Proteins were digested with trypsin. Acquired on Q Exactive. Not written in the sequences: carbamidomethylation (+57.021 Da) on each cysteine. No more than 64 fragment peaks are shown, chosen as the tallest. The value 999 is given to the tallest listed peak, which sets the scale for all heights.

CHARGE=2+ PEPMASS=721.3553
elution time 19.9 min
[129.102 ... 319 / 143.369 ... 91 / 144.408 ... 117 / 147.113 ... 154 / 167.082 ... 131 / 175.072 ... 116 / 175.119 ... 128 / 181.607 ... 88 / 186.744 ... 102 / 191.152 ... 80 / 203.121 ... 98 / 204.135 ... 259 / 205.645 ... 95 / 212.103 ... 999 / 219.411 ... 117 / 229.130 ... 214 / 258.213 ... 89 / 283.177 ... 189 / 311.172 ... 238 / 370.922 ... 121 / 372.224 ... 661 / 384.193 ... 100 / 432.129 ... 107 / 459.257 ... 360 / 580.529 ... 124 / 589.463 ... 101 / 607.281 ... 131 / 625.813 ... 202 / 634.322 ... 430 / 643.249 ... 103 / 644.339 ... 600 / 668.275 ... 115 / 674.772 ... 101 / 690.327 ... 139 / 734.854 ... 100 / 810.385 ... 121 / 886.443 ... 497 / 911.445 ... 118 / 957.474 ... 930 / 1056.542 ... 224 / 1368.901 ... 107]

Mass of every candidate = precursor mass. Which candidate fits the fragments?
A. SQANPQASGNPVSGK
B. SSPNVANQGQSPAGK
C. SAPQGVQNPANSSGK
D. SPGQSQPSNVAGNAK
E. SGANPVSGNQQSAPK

Choice B (SSPNVANQGQSPAGK). Matched b and y fragment ions: 2 for A, 10 for B, 3 for C, 1 for D and 1 for E.

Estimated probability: 0.99
Marked peaks: 129.102 [y(1)-H2O], 147.113 [y(1)], 175.072 [b(2)], 204.135 [y(2)], 212.103 [int. PN], 311.172 [int. PNV], 372.224 [y(4)], 459.257 [y(5)], 625.813 [y(13)-NH3(2+)], 634.322 [y(13)(2+)], 644.339 [y(7)], 886.443 [y(9)], 957.474 [y(10)], 1056.542 [y(11)]